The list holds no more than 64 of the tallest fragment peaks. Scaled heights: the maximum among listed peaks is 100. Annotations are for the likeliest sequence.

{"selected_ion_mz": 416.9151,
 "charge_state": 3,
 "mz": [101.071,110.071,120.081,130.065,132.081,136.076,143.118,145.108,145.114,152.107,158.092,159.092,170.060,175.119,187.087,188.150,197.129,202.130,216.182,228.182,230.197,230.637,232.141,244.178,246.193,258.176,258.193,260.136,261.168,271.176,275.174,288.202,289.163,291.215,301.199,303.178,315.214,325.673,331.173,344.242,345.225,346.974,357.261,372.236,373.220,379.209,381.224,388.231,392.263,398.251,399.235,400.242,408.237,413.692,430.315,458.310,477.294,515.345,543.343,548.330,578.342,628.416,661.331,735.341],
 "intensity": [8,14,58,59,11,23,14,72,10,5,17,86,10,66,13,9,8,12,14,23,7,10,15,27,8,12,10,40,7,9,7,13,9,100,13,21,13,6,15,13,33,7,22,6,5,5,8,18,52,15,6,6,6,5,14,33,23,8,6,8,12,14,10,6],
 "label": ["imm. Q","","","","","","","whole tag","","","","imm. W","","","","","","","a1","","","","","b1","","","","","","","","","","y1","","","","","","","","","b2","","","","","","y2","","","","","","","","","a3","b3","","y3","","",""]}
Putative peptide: [iTRAQ4plex]-VLWQWTK[iTRAQ4plex] (prob. 98%)
PTMs: an iTRAQ 4-plex tag on the N-terminus and an iTRAQ 4-plex tag on K7
Molecular formula: C56[13C]6H93N13[15N]2O12
Mass error: -2.8 ppm
Bonds covered: 6 of 6
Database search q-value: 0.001
Protein match: Dynein axonemal heavy chain 8 (Dnah8, Q91XQ0)
Position in protein: 2879-2885
Measured neutral mass: 1247.723 Da
Order not shown by the fragments: none

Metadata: The sample was obtained from Mus musculus. Conditions of this sample: material: sperm; itraq mix: Cmtm4 knockout and wild type. The proteins underwent trypsin digestion. Source instrument: Q Exactive.